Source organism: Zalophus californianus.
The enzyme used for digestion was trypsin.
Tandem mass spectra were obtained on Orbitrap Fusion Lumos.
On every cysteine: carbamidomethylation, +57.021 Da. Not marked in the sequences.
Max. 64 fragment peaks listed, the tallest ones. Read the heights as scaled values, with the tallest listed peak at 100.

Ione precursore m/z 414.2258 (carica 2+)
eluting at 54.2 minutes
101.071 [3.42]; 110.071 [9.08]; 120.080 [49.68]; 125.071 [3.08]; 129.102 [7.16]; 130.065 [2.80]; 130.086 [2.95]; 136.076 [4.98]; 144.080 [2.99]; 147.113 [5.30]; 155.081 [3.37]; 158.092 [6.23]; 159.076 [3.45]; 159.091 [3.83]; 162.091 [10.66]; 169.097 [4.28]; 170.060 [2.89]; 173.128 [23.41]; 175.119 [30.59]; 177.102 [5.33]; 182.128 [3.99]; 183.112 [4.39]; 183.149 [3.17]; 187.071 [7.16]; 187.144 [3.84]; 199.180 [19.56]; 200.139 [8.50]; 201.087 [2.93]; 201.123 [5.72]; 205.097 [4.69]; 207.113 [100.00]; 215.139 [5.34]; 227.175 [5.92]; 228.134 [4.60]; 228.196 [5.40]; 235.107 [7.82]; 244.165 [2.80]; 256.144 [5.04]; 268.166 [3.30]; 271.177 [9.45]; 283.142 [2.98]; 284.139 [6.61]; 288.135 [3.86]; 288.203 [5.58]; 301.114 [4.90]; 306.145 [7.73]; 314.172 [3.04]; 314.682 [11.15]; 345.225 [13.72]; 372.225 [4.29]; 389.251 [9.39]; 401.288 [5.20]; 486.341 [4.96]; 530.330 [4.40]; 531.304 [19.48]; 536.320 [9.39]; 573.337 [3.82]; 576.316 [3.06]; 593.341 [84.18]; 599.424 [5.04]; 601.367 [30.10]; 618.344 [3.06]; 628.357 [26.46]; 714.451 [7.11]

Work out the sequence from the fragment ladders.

At charge 2+, a precursor m/z of 414.2258 gives a neutral mass of 826.437 Da.

y-ion ladder, read starting at the C-terminus, from H2O plus a proton (19.018):
y1 175.119: +156.101 = R
y2 288.203: +113.084 = L/I
y3 389.251: +101.048 = T
y4 536.320: +147.069 = F
y5 593.341: +57.021 = G
The whole peptide (MH+) lies 234.10 above the last y ion, matching tentatively A + Y, or F + S, or H + P, order unknown

Together the steps give [234.10]GFTLR, with each open stretch written as its mass. L = Leu or Ile.

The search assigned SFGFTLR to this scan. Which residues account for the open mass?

- SF: calculated 234.100, observed 234.10
The peptide's calculated mass is 826.434 Da.

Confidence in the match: secure
Interpreted peaks: 175.119 is y1; 288.203 is y2; 389.251 is y3; 536.320 is y4; 593.341 is y5; 235.107 is b2; 158.092 is y1-NH3; 271.177 is y2-NH3; 372.225 is y3-NH3; 576.316 is y5-NH3; 207.113 is a2; 177.102 is FG-CO internal; 187.144 is TL-CO internal; 205.097 is FG internal; 215.139 is TL internal; 288.135 is GFT-H2O internal; 306.145 is GFT internal; 120.080 is imm(F)